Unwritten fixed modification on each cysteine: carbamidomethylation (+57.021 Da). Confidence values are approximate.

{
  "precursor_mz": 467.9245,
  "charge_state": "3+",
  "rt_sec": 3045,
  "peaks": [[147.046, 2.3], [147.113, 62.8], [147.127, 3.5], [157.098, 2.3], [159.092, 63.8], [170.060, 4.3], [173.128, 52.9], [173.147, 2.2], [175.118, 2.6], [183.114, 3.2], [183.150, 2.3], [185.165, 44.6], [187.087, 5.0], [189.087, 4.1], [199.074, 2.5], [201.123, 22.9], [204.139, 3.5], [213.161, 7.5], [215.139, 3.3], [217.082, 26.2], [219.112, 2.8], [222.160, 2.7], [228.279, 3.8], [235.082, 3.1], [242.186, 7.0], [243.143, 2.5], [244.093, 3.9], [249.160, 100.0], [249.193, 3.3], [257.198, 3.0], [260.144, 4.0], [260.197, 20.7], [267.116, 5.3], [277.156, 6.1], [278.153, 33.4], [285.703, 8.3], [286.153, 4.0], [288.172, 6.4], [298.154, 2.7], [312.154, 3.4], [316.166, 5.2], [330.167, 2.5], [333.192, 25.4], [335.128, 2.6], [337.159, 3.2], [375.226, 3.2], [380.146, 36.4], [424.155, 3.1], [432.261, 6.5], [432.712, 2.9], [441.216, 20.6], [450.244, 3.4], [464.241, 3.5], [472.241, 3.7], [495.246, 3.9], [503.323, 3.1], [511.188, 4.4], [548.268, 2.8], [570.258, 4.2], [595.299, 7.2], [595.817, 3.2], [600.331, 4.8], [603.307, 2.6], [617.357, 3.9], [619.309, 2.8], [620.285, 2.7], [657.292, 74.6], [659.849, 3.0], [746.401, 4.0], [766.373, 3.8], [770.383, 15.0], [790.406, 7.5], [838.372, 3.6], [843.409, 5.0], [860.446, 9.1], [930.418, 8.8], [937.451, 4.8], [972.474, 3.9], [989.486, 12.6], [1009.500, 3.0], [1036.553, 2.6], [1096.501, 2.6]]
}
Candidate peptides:
1) VISLENENKDLK (0.99)
Mods: none
Precursor mass error: +0.4 ppm
Cleavages seen: 9 of 11
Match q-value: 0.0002
Measured neutral mass: 1400.752 Da
Explained peaks:
147.113 → y1
185.165 → a2
260.197 → y2
989.486 → y8
860.446 → y7
213.161 → b2
595.299 → y10 2+
242.186 → y2-H2O
843.409 → y7-NH3
600.331 → y5-NH3
746.401 → y6
495.246 → y8 2+
972.474 → y8-NH3
617.357 → y5
312.154 → internal SLE-H2O
375.226 → y3
503.323 → y4
330.167 → internal SLE

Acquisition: The sample comes from Bombyx mori. Recorded for this sample: material: whole animal; time: egg, freshly laid (white); stage: egg. Digestion enzyme: trypsin. The peptide ions were fragmented by HCD; the mass spectrometer was Orbitrap Exploris 480.